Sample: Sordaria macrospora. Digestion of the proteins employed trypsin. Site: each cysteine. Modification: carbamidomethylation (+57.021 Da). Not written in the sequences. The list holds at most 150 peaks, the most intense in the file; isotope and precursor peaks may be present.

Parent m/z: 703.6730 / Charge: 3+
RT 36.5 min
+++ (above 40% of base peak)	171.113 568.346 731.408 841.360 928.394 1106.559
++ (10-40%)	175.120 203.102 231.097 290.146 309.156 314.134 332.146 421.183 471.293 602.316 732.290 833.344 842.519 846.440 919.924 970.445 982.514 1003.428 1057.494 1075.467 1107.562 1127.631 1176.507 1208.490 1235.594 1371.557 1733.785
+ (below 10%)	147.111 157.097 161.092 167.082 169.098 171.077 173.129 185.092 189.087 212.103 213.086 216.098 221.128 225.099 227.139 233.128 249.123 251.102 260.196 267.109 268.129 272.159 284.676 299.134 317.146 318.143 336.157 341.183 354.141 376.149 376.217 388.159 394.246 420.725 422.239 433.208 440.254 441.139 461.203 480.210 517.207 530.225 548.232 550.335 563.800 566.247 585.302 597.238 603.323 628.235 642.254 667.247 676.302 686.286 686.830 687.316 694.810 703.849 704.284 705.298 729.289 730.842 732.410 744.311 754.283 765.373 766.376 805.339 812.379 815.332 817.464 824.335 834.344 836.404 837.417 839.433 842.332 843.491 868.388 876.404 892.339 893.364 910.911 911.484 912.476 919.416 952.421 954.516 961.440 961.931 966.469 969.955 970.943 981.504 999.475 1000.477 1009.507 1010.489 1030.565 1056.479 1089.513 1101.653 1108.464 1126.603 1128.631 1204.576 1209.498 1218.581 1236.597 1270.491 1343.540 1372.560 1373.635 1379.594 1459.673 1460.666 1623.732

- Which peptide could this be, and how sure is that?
  AVTSQYSHEPYDYPPNIK
ID confidence: 0.90
Other candidates: nothing close

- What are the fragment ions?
  147.111 y1, 171.113 b2, 260.196 y2, 272.159 b3, 284.676 y5^2+, 299.134 internal-TSQ-H2O, 309.156 internal-PPN, 317.146 internal-TSQ, 341.183 b4-H2O, 354.141 internal-SHE, 376.149 internal-PYD, 388.159 internal-YSH, 422.239 internal-PPNI, 471.293 y4, 480.210 internal-TSQY, 517.207 internal-YSHE, 568.346 y5, 686.830 y11^2+, 731.408 y6, 732.410 y6 13C, 846.440 y7, 868.388 b15^2+, 910.911 y15-NH3^2+, 919.416 y15^2+, 961.440 y16-NH3^2+, 969.955 y16^2+, 1003.428 b9, 1009.507 y8, 1010.489 y17-H2O^2+, 1089.513 y9-NH3, 1106.559 y9, 1107.562 y9 13C, 1218.581 y10-NH3, 1235.594 y10, 1236.597 y10 13C, 1459.673 y12, 1733.785 y14-NH3

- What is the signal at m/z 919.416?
  Peak m/z 919.416 -> y15^2+: the last 15 residues (SQYSHEPYDYPPNIK), charge 2+.

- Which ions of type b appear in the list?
  b2, b3, b9 and b15.